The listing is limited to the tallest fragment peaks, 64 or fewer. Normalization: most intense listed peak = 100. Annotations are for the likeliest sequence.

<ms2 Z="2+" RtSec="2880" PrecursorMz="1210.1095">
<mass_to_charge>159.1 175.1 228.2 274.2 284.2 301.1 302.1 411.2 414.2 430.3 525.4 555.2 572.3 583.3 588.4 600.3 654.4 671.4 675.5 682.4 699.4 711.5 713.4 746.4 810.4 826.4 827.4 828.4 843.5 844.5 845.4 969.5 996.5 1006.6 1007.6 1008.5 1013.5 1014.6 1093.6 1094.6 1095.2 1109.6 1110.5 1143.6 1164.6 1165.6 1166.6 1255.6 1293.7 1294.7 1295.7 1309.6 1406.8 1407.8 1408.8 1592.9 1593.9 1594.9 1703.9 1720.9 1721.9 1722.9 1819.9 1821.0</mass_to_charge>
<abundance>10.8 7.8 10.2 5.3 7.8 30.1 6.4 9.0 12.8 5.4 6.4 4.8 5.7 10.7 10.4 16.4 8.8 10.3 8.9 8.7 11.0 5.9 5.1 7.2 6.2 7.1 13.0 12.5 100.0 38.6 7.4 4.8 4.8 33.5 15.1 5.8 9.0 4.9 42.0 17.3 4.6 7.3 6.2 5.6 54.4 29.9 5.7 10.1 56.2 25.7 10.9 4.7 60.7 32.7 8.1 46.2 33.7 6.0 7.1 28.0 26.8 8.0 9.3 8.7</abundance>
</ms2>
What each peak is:
y1 175.1
y2 274.2
y4 430.3
y6 588.4
y7 675.5
y8 746.4
y9 843.5
y10 1006.6
y11 1093.6
y12 1164.6
y13 1293.7
y14 1406.8
y15 1592.9
y16 1720.9
y17 1819.9
b2 301.1
b3 414.2
b5 600.3
b6 699.4
b7 827.4
b8 1013.5
b10 1255.6
y9-17 826.4
y16-17 1703.9
b2-17 284.2
b5-17 583.3
b6-17 682.4
b7-17 810.4
b8-17 996.5
b9-17 1109.6
b11-17 1309.6
a5 572.3
a6 671.4
y9+i 844.5
y10+i 1007.6
b8+i 1014.6
y11+i 1094.6
b9-17+i 1110.5
y12+i 1165.6
y13+i 1294.7
y14+i 1407.8
y15+i 1593.9
y16+i 1721.9
y17+i 1821.0
Proposed peptide: WNIGEVQWLEASYPASGTGVVR - near certain
Modified residues: none | Formula: C110H163N29O33 | Precursor error: +3.2 ppm | Explained intensity: 86% | Backbone bonds with an ion: 17 of 21 | Order taken from the database: W1-N2, G4-E5, G17-T18, G19-V20

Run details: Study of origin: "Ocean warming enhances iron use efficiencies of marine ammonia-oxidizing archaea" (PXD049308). The sample was prepared from Nitrosopumilus maritimus SCM1. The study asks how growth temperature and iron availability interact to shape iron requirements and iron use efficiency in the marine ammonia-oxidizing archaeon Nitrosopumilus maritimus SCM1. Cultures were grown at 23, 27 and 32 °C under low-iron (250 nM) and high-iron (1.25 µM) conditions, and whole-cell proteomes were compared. Sample details: strain: SCM1; material: whole cells; medium: trace metal clean medium with 1 mM ammonia. Proteins were cut into peptides with trypsin. Instrument for these spectra: Orbitrap Fusion. Fragment masses are of low resolution, good to about 0.5 m/z.